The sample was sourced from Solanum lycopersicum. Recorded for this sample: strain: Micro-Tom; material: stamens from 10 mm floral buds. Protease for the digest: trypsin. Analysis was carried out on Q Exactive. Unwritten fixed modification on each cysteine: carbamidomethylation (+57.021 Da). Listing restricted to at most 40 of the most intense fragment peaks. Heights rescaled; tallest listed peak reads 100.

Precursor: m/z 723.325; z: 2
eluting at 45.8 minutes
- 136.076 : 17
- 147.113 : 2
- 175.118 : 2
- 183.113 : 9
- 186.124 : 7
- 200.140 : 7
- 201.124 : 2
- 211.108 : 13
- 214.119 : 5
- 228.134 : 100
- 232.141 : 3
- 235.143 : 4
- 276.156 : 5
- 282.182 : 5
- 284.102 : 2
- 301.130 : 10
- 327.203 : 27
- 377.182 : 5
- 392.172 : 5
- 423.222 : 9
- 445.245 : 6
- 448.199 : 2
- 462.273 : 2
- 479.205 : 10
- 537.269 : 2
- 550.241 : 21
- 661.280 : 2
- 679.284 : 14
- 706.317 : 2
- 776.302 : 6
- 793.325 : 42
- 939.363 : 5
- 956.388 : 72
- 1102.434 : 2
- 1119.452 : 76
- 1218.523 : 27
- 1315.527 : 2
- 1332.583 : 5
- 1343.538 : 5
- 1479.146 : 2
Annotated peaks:
- 136.08: imm(Y)
- 175.12: y1
- 186.12: int(NV-CO)
- 200.14: a2
- 211.11: b2-NH3
- 214.12: int(NV)
- 228.13: b2
- 232.14: y2
- 327.20: b3
- 377.18: int(NVY)
- 392.17: y3
- 479.21: y4
- 550.24: y5
- 661.28: y6-H2O
- 679.28: y6
- 776.30: y7-NH3
- 793.33: y7
- 939.36: y8-NH3
- 956.39: y8
- 1102.43: y9-NH3
- 1119.45: y9
- 1218.52: y10
- 1315.53: y11-NH3
Candidate: LNVYYNEASCGR
Conf.: about even, 50%
Next best: INVYYNEASCGR [about even, 50%]
Measured neutral mass: 1444.635 Da